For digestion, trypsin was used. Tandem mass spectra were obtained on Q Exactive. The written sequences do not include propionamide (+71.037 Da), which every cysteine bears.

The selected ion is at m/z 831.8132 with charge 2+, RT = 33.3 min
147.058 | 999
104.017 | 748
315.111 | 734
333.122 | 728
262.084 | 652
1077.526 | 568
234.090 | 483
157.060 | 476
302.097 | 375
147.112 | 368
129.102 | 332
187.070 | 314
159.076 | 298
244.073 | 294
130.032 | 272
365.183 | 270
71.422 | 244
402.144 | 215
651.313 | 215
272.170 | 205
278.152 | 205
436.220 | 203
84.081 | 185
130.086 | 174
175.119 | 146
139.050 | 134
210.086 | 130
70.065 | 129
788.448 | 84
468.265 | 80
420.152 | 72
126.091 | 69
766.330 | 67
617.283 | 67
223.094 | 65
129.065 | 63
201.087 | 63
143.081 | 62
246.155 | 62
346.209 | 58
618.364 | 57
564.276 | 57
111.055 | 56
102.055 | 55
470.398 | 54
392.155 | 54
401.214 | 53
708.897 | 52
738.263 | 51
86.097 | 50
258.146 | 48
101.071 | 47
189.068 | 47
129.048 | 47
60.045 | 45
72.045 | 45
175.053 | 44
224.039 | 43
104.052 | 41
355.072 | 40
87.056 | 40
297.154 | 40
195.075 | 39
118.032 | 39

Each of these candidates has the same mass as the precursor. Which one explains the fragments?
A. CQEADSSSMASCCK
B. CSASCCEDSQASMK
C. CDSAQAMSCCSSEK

B, peptide CSASCCEDSQASMK.

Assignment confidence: very strong
Peaks accounted for:
147.058 a1
315.111 b3-H2O
333.122 b3
262.084 b2
234.090 a2
147.112 y1
129.102 y1-H2O
159.076 int. SA
244.073 b2-H2O
365.183 y3
402.144 b4-H2O
651.313 y6
278.152 y2
436.220 y4
84.081 immonium K-NH3
130.086 y1-NH3
420.152 b4
766.330 y7
564.276 y5
102.055 immonium E
392.155 a4
101.071 immonium Q
60.045 immonium S
104.052 immonium M